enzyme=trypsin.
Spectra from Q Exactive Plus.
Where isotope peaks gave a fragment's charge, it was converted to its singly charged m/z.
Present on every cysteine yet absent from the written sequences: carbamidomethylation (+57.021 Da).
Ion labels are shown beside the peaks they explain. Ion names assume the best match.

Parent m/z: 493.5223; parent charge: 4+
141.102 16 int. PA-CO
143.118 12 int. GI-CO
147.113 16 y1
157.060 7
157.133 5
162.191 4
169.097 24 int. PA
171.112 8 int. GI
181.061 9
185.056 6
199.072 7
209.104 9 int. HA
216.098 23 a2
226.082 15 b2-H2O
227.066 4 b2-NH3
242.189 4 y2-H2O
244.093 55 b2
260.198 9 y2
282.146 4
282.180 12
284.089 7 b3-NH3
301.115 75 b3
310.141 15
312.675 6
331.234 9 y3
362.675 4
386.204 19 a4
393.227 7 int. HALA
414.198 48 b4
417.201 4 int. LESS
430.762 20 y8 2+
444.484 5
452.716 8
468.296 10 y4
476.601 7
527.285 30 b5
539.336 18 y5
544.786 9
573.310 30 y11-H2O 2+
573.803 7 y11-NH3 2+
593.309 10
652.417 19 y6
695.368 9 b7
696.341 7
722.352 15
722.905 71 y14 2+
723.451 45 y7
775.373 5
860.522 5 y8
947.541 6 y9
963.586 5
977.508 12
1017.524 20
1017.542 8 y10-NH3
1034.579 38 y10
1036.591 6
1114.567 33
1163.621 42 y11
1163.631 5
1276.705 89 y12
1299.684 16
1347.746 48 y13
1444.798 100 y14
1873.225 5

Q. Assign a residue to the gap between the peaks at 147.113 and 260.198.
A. The interval measures 113.085 and matches leucine or isoleucine (L/I), residue mass 113.084.

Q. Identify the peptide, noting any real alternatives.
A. NEGIIPALESSHALAHALK
Certainty: confident, 99%

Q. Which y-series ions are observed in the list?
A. y1, y2, y3, y4, y5, y6, y7, y8, y9, y10, y11, y12, y13 and y14.

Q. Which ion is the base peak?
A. m/z 1444.798 represents y14, namely the last 14 residues (PALESSHALAHALK), charge 1+.